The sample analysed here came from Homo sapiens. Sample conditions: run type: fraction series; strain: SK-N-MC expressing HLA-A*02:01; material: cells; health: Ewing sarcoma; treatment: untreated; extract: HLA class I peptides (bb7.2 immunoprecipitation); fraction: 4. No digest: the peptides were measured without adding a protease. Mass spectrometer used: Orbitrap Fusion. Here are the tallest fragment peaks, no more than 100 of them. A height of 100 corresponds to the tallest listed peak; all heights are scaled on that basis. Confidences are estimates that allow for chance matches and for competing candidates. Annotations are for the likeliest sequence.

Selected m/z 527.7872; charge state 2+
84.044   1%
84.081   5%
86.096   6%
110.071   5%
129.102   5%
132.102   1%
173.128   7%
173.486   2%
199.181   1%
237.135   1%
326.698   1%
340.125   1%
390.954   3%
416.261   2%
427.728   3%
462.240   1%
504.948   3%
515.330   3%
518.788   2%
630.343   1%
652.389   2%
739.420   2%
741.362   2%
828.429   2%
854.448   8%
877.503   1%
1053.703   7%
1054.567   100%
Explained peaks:
mz,ion
132.102,y1
416.261,y3
515.330,y4
652.389,y5
326.698,y5^2
739.420,y6
854.448,y7
427.728,y7^2
462.240,b8^2
173.128,a2
1054.567,parent
340.125,internal-DSH
84.044,immonium Q-NH3
86.096,immonium L/I
110.071,immonium H
Potential peptides: {"SIDSHVQRL": 0.99}
Theoretical neutral mass: 1053.5567 Da; Cleavages seen: 6 of 8; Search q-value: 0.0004; From protein: Small G protein signaling modulator 2 (SGSM2, O43147); Residues: 637-645